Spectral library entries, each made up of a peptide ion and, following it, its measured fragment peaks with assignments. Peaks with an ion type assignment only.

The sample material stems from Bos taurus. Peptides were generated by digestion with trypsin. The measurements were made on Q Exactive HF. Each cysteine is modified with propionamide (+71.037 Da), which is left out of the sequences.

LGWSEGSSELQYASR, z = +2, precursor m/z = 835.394
{159.091, 999} imm. W;
{175.119, 153} y1+;
{244.108, 140} int GW;
{262.152, 190} y2+;
{333.186, 215} y3+;
{357.189, 151} b3+;
{496.249, 229} y4+;
{624.308, 112} y5+;
{737.395, 248} y6+;
{866.433, 120} y7+;
{953.467, 212} y8+;
{1040.483, 195} y9+;
{1097.515, 777} y10+;
{1226.567, 347} y11+;
{1313.604, 486} y12+
Estimated confidence: 0.99

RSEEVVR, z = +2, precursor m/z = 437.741
{72.081, 383} imm. V;
{84.044, 120} imm. E-H2O;
{112.087, 94} imm. R-NH3;
{157.109, 72} y1-H2O+;
{158.092, 320} y1-NH3+;
{175.119, 999} y1+;
{373.179, 67} b3+;
{373.257, 100} y3+;
{428.735, 87} parent-H2O++;
{429.228, 698} parent-NH3++;
{502.224, 161} b4+;
{502.301, 91} y4+;
{584.269, 54} b5-NH3+;
{601.293, 186} b5+;
{672.370, 111} a6+;
{700.360, 155} b6+;
{718.370, 114} y6+
Estimated confidence: 0.98

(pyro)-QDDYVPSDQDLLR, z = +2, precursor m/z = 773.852
{136.076, 604} imm. Y;
{175.119, 221} y1+;
{342.094, 83} b3+;
{401.282, 62} y3+;
{472.245, 133} y8++;
{477.161, 328} a4+;
{505.155, 195} b4+;
{644.368, 75} y5+;
{926.458, 59} y8-NH3+;
{943.486, 999} y8+
Estimated confidence: 0.95

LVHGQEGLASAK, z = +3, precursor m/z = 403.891
{84.045, 168} imm. E-H2O;
{84.081, 213} imm. K-NH3;
{86.097, 999} imm. L/I;
{101.071, 55} imm. Q;
{102.055, 134} imm. E;
{110.071, 215} imm. H;
{129.102, 257} y1-H2O+;
{130.087, 141} y1-NH3+;
{147.112, 331} y1+;
{185.165, 53} a2+;
{188.613, 57} y4++;
{200.138, 50} y2-H2O+;
{201.123, 71} y2-NH3+;
{218.149, 157} y2+;
{305.181, 193} y3+;
{315.129, 43} int GQE;
{323.146, 71} int HGQ;
{350.218, 52} b3+;
{358.208, 79} y4-H2O+;
{361.185, 44} b7++;
{376.218, 433} y4+;
{422.214, 49} y9-NH3++;
{489.304, 103} y5+;
{499.259, 76} y10++;
{535.295, 82} b5+;
{546.323, 131} y6+;
{548.792, 49} y11++;
{721.359, 151} b7+
Estimated confidence: 0.99

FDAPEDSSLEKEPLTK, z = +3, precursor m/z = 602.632
{129.102, 278} y1-H2O+;
{130.086, 159} y1-NH3+;
{147.113, 246} y1+;
{199.107, 73} int PE-CO;
{227.102, 102} int PE;
{235.108, 443} a2+;
{243.136, 98} int LE;
{248.160, 176} y2+;
{263.102, 999} b2+;
{316.130, 82} b3-H2O+;
{334.141, 155} b3+;
{342.131, 232} int PED;
{458.296, 355} y4+;
{491.588, 334} y13+++;
{566.313, 83} y10++;
{623.826, 174} y11++;
{679.345, 112} y12-H2O++;
{688.355, 151} y12++;
{715.435, 109} y6+;
{736.877, 988} y13++;
{772.390, 385} y14++;
{829.913, 217} y15++;
{844.468, 127} y7+
Estimated confidence: 0.99

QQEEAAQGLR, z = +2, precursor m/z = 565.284
{84.045, 81} imm. E-H2O;
{86.097, 135} imm. L/I;
{101.071, 102} a1+;
{102.055, 100} imm. E;
{175.119, 176} y1+;
{239.114, 129} b2-H2O+;
{240.097, 457} b2-NH3+;
{241.081, 113} int EE-H2O;
{257.123, 64} b2+;
{259.092, 124} int EE;
{345.223, 238} y3+;
{368.151, 48} b3-H2O+;
{369.141, 147} b3-NH3+;
{473.282, 219} y4+;
{498.177, 73} b4-NH3+;
{501.252, 48} y9++;
{544.319, 350} y5+;
{556.277, 999} parent-H2O++;
{615.356, 341} y6+;
{744.402, 257} y7+;
{873.444, 318} y8+
Estimated confidence: 0.99